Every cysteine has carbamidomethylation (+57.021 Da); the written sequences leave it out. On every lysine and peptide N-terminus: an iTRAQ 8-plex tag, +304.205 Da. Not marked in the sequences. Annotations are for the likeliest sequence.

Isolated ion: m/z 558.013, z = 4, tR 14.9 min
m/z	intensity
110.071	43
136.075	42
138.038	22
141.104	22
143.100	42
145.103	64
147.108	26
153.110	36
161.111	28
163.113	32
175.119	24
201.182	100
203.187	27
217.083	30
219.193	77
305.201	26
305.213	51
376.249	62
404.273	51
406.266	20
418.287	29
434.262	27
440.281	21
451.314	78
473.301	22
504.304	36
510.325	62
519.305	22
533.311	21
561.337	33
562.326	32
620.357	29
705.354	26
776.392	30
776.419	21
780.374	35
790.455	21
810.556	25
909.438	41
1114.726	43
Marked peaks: 404.273: b1; 305.213: cleaved tag; 110.071: imm(H); 136.075: imm(Y); 909.438: y7; 780.374: y6; 620.357: b3; 705.354: y5-H2O; 175.119: y1; 473.301: b2-H2O
Best candidate: VSETDEQNIEGYHTFR
Conf.: 90%
Lower-ranked matches: -
Modified residues: only the fixed ones
Intensity explained: 25%
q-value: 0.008
Observed mass: 2228.023 Da

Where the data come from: The sample originates from Arachis hypogaea. Recorded for this sample: run type: fraction series; material: shell; extract: high-pH reversed-phase peptide fraction; itraq channels: mixed treatment conditions. The peptides come from proteins digested with trypsin. For these measurements the instrument was TripleTOF 5600.